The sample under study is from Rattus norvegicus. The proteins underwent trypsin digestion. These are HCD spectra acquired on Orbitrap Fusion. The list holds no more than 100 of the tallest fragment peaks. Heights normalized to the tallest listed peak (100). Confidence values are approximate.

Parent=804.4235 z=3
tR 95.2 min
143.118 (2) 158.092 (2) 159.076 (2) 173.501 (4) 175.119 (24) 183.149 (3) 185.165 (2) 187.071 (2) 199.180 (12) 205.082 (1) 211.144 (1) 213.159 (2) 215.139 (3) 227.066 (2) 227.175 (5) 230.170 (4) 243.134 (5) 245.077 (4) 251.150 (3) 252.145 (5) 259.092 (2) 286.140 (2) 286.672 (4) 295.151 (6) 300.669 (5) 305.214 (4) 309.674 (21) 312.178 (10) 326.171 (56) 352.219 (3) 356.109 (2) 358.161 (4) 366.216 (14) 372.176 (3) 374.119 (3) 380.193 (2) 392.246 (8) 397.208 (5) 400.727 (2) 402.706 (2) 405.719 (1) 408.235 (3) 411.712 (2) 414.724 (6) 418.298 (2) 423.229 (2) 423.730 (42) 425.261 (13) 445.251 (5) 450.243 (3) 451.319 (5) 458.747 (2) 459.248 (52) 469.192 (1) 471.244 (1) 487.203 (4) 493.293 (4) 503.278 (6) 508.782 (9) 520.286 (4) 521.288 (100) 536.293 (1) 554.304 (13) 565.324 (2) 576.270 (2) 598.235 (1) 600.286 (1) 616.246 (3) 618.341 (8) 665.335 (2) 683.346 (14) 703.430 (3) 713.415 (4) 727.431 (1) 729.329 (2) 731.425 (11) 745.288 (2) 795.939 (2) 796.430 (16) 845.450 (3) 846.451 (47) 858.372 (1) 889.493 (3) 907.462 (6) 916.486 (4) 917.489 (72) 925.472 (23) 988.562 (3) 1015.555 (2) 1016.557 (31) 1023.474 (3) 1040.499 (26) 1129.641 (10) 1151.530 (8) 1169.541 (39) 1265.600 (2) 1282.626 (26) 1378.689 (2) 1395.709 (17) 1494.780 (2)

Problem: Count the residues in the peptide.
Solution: Peptide length = 18 residues.

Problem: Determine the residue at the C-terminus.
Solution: Residue: arginine (R).

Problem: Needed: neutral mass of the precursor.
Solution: The calculation (m/z − 1.00728) × 3 returns 2410.249 Da.

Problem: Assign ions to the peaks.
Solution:
ion	m/z
y1-NH3	158.092
int DA-CO	159.076
y1	175.119
int PL-CO	183.149
int VL-CO	185.165
int DA	187.071
int LI-CO	199.180
int PL	211.144
int VL	213.159
int IE-CO	215.139
int ED-H2O	227.066
int LI	227.175
int IE	243.134
int ED	245.077
int LH	251.150
int EE	259.092
int DAV	286.140
y2-NH3	295.151
whole tag	305.214
y2	312.178
int PLD	326.171
int EDE-H2O	356.109
int IED	358.161
int ELE	372.176
int EDE	374.119
int ELH	380.193
b1	392.246
int PLDA	397.208
y3-NH3	408.235
y3	425.261
int LIED	471.244
int IEDE	487.203
a2	493.293
b2-H2O	503.278
b2	521.288
y4-H2O	536.293
y4	554.304
y9-H2O++	576.270
b3	618.341
y5-H2O	665.335
y5	683.346
a4	703.430
b4-H2O	713.415
b4	731.425
y6	796.430
b5	846.451
a6	889.493
y7-H2O	907.462
b6	917.489
y7	925.472
a7	988.562
b7	1016.557
y8-NH3	1023.474
y8	1040.499
b8	1129.641
y9-H2O	1151.530
y9	1169.541
y10-NH3	1265.600
y10	1282.626
y11-NH3	1378.689
y11	1395.709
y12	1494.780

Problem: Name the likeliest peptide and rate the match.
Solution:
1) [TMTpro]-SEPLDAVLIEDELEELHR 99%